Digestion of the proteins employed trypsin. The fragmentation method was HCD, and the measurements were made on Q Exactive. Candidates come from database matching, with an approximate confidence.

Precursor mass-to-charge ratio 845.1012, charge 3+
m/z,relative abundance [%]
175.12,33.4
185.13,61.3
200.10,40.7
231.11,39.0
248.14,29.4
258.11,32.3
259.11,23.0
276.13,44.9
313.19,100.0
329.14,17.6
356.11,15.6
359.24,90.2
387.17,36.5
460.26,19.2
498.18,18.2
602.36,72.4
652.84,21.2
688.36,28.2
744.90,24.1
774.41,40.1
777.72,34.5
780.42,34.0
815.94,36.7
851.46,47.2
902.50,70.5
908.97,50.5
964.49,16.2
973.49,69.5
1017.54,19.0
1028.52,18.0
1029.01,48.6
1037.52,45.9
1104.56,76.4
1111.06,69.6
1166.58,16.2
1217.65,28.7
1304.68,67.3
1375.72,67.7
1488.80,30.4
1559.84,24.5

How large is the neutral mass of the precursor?
2532.282 Da. Working: subtract the proton mass 1.00728 from the m/z, then multiply by 3.

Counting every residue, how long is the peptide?
Number of residues: 24.

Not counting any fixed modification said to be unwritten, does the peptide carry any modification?
None.

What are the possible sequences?
- LAQFQEDAAALASISDKGDKDAIR (confident, 99%)

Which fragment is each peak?
y1 175.12
y3 359.24
y5 602.36
y7 774.41
y8 902.50
y9 1017.54
y10 1104.56
y11 1217.65
y12 1304.68
y12 2+ 652.84
y13 1375.72
y13 2+ 688.36
y14 1488.80
y14 2+ 744.90
y15 1559.84
y15 2+ 780.42
y16 2+ 815.94
y17 2+ 851.46
y19 2+ 973.49
y20 2+ 1037.52
y21 2+ 1111.06
b2 185.13
b3 313.19
b4 460.26
y19-H2O 2+ 964.49
y20-H2O 2+ 1028.52
y20-NH3 2+ 1029.01
y22-NH3 2+ 1166.58
int(AQ) 200.10
int(QF-CO) 248.14
int(QE) 258.11
int(QF) 276.13
int(DAAA) 329.14

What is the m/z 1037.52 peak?
The m/z 1037.52 peak is y20 2+, meaning the last 20 residues (QEDAAALASISDKGDKDAIR), charge 2+.

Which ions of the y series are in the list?
y1, y3, y5, y7, y8, y9, y10, y11, y12, y13, y14, y15, y16, y17, y19, y20 and y21.